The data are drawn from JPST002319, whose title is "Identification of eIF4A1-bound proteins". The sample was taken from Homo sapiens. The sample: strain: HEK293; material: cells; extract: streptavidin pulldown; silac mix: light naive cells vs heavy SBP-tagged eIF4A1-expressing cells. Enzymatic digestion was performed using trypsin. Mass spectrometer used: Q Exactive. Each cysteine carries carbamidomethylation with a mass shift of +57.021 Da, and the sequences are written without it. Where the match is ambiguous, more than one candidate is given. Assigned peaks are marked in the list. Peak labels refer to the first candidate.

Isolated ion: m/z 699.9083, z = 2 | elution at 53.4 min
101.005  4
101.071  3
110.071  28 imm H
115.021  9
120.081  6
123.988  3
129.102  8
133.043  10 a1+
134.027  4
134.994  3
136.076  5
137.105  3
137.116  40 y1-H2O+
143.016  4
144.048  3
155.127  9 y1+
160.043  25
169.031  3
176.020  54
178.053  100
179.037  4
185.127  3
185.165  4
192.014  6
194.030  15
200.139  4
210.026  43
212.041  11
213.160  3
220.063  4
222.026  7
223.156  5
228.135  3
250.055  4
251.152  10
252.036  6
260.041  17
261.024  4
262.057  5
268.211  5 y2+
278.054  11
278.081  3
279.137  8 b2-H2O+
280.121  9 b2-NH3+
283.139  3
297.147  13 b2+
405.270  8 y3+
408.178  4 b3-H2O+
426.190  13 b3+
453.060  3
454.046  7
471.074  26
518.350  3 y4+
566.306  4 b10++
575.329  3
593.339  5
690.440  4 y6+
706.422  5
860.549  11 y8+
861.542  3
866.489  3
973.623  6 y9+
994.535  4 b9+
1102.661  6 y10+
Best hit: CK[+8.0142]ELGITALHIK[+8.0142]
Conf.: 0.99
Modified residues: a heavy SILAC label on K2 and a heavy SILAC label on K12
Elemental formula: C49[13C]12H107N13[15N]4O17S
Calculated monoisotopic mass: 1397.8036 Da
Error: -1.1 ppm
Share of listed intensity explained: 28%
Bond coverage: 8 of 11
Protein: Small ribosomal subunit protein uS11 (RPS14, P62263)
Neutral mass: 1397.802 Da
Residues the ladder does not order: C1-K2, G5-I6, T7-A8